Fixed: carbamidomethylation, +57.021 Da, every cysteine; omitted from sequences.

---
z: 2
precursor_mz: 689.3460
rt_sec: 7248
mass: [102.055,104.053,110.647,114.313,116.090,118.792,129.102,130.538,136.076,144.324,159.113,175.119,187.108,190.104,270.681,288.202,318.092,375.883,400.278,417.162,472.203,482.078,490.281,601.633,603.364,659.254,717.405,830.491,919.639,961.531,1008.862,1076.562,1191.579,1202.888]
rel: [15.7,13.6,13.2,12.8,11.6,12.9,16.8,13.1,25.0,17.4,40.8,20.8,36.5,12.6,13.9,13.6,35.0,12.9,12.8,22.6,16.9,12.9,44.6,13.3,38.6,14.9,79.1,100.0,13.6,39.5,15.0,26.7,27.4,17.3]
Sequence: VSDDMLNLMALR
Assignment confidence: almost certain
Backbone bonds with an ion: 9 of 11; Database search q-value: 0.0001; Protein match: Zgc:136872 (LOC115565930, A0A671WTC6); Location: 556-567; Protein's organism: Sparus aurata; Precursor neutral mass: 1376.677 Da
Fragment annotation: Imm-M 104.053, a2 159.113, y1 175.119, b2 187.108, y2 288.202, int. SDD 318.092, b4 417.162, y4 490.281, y5 603.364, y6 717.405, y7 830.491, y8 961.531, y9 1076.562, y10 1191.579

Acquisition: Taxonomy: Sparus aurata. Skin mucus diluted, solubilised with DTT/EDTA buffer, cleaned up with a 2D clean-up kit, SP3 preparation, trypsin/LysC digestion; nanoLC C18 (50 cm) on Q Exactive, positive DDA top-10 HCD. The sample: material: skin mucus; treatment: hypoxia. Digestion of the proteins employed trypsin. The mass spectrometer used for acquisition was Q Exactive.